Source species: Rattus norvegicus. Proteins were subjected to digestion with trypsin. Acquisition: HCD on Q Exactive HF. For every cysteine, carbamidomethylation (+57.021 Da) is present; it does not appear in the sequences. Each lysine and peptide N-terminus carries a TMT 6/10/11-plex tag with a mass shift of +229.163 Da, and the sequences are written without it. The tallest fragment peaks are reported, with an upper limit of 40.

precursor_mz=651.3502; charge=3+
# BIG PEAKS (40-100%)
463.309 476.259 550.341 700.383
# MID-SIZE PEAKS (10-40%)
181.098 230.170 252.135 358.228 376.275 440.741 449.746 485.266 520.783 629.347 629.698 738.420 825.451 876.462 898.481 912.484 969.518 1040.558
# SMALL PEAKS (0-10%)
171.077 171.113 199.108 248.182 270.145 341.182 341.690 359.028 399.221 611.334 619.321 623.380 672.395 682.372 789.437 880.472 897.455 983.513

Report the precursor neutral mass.
Computed: 1951.029 Da. Method: (m/z − 1.00728) × 3.

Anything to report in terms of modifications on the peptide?
No reportable modification.

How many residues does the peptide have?
Residues: 16.

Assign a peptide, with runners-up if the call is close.
QPSSAPTAASSSTSSK
P(correct): 99%

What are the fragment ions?
  171.11 internal PT-CO
  181.10 internal PT-H2O
  199.11 internal PT
  230.17 intact tag
  252.14 internal APT-H2O
  270.15 internal APT
  341.18 internal APTA
  358.23 b1
  376.28 y1
  463.31 y2
  550.34 y3
  611.33 b4-H2O
  629.35 b4
  682.37 b5-H2O
  700.38 b5
  738.42 y5
  825.45 y6
  880.47 b7-H2O
  898.48 b7
  912.48 y7
  969.52 b8
  983.51 y8
  1040.56 b9